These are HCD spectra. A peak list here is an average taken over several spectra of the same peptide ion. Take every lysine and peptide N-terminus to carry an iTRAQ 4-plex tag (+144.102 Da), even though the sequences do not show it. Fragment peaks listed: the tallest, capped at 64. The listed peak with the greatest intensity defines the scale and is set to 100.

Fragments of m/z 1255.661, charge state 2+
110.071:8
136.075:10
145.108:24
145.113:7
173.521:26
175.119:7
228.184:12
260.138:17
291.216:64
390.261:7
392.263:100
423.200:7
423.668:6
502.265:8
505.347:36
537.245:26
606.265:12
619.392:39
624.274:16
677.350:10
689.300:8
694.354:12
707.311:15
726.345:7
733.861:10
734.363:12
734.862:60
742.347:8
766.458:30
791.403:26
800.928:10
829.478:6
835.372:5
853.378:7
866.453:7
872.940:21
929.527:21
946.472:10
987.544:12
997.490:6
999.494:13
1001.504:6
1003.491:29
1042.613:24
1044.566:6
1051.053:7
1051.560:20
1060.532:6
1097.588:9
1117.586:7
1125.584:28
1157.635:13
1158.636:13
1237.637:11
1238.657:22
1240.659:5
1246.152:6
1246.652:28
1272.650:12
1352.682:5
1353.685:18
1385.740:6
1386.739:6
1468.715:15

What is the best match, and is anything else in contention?
DYNSTQKLDDIYFNITK
Chance of being right: 0.99

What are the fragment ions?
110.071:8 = ?
136.075:10 = immonium Y
145.108:24 = cleaved tag
145.113:7 = ?
173.521:26 = ?
175.119:7 = ?
228.184:12 = ?
260.138:17 = b1
291.216:64 = y1
390.261:7 = ?
392.263:100 = y2
423.200:7 = b2
423.668:6 = ?
502.265:8 = ?
505.347:36 = y3
537.245:26 = b3
606.265:12 = b4-18
619.392:39 = y4
624.274:16 = b4
677.350:10 = b9^2
689.300:8 = ?
694.354:12 = ?
707.311:15 = b5-18
726.345:7 = b10-17^2
733.861:10 = ?
734.363:12 = ?
734.862:60 = b10^2
742.347:8 = ?
766.458:30 = y5
791.403:26 = b11^2
800.928:10 = ?
829.478:6 = y11^2
835.372:5 = b6-18
853.378:7 = b6
866.453:7 = ?
872.940:21 = b12^2
929.527:21 = y6
946.472:10 = b13^2
987.544:12 = y14^2
997.490:6 = ?
999.494:13 = ?
1001.504:6 = ?
1003.491:29 = b14^2
1042.613:24 = y7
1044.566:6 = y15^2
1051.053:7 = ?
1051.560:20 = ?
1060.532:6 = ?
1097.588:9 = a7
1117.586:7 = y16-17^2
1125.584:28 = b7
1157.635:13 = y8
1158.636:13 = y8 13C
1237.637:11 = ?
1238.657:22 = b8
1240.659:5 = ?
1246.152:6 = ?
1246.652:28 = precursor-18^2
1272.650:12 = y9
1352.682:5 = ?
1353.685:18 = b9
1385.740:6 = y10
1386.739:6 = y10 13C
1468.715:15 = b10

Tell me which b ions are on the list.
b1, b2, b3, b4, b6, b7, b8, b9, b10, b11, b12, b13 and b14.

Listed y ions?
y1, y2, y3, y4, y5, y6, y7, y8, y9, y10, y11, y14 and y15.

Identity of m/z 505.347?
At m/z 505.347 the ion is y3, which denotes the last 3 residues (ITK), charge 1+.